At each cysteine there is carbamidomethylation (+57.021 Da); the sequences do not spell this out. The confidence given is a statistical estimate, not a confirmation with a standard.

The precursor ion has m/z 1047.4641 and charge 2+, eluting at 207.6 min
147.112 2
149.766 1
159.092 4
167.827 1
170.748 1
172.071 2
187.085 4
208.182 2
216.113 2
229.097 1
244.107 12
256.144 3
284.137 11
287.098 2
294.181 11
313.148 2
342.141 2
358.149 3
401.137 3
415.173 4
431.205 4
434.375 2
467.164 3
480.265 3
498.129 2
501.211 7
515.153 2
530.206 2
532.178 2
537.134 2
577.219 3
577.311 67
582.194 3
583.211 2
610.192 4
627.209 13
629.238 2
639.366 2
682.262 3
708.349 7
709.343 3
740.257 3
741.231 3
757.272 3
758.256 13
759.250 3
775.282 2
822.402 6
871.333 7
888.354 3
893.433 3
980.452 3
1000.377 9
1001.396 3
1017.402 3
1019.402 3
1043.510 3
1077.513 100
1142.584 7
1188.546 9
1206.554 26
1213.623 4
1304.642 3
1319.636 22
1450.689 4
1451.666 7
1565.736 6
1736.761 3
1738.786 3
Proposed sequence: GWNGDNMLEPSANMPWFK
Match confidence: 99%
Lower-ranked matches: none found
Modifications: none
Error: +0.1 ppm
Intensity explained: 80%
Observed mass: 2092.914 Da
Stretches of unproven order: G1-W2
Peak annotations: 147.11 y1 | 159.09 imm. W | 172.07 int(NG) | 216.11 a2 | 244.11 b2 | 256.14 int(PW-CO) | 284.14 int(PW) | 287.10 int(NGD) | 294.18 y2 | 358.15 b3 | 401.14 int(NGDN) | 415.17 b4 | 431.21 int(PWF) | 480.27 y3 | 501.21 int(PSANM) | 530.21 b5 | 577.31 y4 | 627.21 b6-NH3 | 708.35 y5 | 757.27 b7-H2O | 758.26 b7-NH3 | 775.28 b7 | 822.40 y6 | 871.33 b8-NH3 | 888.35 b8 | 893.43 y7 | 980.45 y8 | 1000.38 b9-NH3 | 1017.40 b9 | 1077.51 y9 | 1188.55 y10-H2O | 1206.55 y10 | 1319.64 y11 | 1450.69 y12 | 1736.76 y15

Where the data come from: Sampled organism(s): Homo sapiens. Experimental condition: strain: K562; treatment: none (nuclear proteome); extract: nuclear extract, FASP digest; method: label-free, UPS2 spike-in. Frag. method: HCD.